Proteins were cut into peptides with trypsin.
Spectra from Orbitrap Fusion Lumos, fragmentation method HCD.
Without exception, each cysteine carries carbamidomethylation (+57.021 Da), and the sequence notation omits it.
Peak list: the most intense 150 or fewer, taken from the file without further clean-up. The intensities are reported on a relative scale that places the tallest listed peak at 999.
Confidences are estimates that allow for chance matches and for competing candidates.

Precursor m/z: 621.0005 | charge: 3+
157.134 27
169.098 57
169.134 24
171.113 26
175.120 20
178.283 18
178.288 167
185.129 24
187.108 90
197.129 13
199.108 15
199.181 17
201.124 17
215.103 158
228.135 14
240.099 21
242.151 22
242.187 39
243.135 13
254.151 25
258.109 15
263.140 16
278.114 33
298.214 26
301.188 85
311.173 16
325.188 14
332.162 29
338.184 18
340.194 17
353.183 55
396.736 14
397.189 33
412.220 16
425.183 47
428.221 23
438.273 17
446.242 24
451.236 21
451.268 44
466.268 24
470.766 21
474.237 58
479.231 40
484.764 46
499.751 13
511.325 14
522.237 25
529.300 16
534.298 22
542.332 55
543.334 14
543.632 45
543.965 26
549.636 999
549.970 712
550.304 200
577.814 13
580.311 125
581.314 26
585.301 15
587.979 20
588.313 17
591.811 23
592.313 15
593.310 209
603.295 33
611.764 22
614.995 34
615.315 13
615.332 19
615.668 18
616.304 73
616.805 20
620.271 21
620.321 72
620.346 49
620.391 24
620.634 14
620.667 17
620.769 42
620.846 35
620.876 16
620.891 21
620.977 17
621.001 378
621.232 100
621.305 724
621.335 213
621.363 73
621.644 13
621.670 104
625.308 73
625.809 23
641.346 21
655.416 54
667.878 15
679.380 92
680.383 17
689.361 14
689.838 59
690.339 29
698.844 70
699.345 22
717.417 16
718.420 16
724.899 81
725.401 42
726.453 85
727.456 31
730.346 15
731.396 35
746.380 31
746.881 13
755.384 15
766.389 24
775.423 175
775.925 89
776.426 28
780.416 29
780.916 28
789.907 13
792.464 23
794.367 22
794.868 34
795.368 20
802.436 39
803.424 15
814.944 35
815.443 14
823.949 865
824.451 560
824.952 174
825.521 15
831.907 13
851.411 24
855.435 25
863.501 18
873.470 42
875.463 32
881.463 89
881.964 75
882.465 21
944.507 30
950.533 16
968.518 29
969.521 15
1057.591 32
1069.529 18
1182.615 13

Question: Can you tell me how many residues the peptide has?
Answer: Its length is 16 residues.

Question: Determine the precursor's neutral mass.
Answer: With 1.00728 as the proton mass, (m/z − 1.00728) × 3 = 1859.980 Da.

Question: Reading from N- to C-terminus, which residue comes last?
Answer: R, that is, arginine.

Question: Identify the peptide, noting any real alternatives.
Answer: VDPTNDRLSALVEIYR
Reliability: 99%
Also possible: -

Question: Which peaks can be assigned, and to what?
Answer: 175.120 [y1]; 187.108 [a2]; 215.103 [b2]; 338.184 [y2]; 340.194 [y5^2+]; 396.736 [y6^2+]; 451.268 [y3]; 499.751 [b9^2+]; 549.636 [y14^3+]; 549.970 [y14^3+ iso1]; 550.304 [y14^3+ iso2]; 580.311 [y4]; 581.314 [y4 iso1]; 587.979 [y15^3+]; 588.313 [y15^3+ iso1]; 591.811 [b11^2+]; 592.313 [b11^2+ iso1]; 614.995 [p-H2O^3+]; 615.332 [p-H2O^3+ iso1]; 615.668 [p-H2O^3+ iso2]; 621.001 [p^3+]; 621.335 [p^3+ iso1]; 621.670 [p^3+ iso2]; 641.346 [b12^2+]; 667.878 [y11^2+]; 679.380 [y5]; 680.383 [y5 iso1]; 724.899 [y12^2+]; 725.401 [y12^2+ iso1]; 775.423 [y13^2+]; 775.925 [y13^2+ iso1]; 776.426 [y13^2+ iso2]; 792.464 [y6]; 814.944 [y14-H2O^2+]; 815.443 [y14-H2O^2+ iso1]; 823.949 [y14^2+]; 824.451 [y14^2+ iso1]; 824.952 [y14^2+ iso2]; 863.501 [y7]; 881.463 [y15^2+]; 881.964 [y15^2+ iso1]; 882.465 [y15^2+ iso2]; 950.533 [y8]; 1069.529 [b10]; 1182.615 [b11]